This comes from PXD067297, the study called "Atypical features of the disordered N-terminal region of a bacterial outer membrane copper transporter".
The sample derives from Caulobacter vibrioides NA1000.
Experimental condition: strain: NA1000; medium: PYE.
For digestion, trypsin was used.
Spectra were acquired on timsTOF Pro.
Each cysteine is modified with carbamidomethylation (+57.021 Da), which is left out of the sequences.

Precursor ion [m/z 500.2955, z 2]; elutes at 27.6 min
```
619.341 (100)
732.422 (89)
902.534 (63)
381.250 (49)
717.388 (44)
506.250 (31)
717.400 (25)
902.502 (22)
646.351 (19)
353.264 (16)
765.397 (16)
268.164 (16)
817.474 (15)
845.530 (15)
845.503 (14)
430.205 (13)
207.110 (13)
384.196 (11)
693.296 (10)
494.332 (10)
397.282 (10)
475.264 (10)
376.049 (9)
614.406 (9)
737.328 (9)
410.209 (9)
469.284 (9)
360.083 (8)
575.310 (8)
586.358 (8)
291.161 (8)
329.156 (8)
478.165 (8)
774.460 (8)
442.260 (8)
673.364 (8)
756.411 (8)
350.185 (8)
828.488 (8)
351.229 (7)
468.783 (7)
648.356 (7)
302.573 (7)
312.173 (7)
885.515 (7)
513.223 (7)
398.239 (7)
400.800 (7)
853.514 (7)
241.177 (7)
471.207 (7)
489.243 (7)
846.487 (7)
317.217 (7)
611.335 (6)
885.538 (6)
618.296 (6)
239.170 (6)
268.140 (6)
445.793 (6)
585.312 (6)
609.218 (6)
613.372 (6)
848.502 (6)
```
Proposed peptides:
1. PGLIINTGSK [confident]
Calculated monoisotopic mass: 998.5760 Da
Precursor error: +0.4 ppm
Explained intensity: 44%
Bond coverage: 6 of 9
From protein: Short chain dehydrogenase (CCNA_03799, A0A0H3CG21)
Residues: 161-170
Protein's organism: Caulobacter vibrioides
Neutral mass: 998.576 Da
What each peak is:
268.164  b(3)
291.161  y(3)
381.250  b(4)
397.282  int GLII
494.332  b(5)
506.250  y(5)
619.341  y(6)
732.422  y(7)
828.488  y(8)-17
845.503  y(8)
885.515  y(9)-17
902.534  y(9)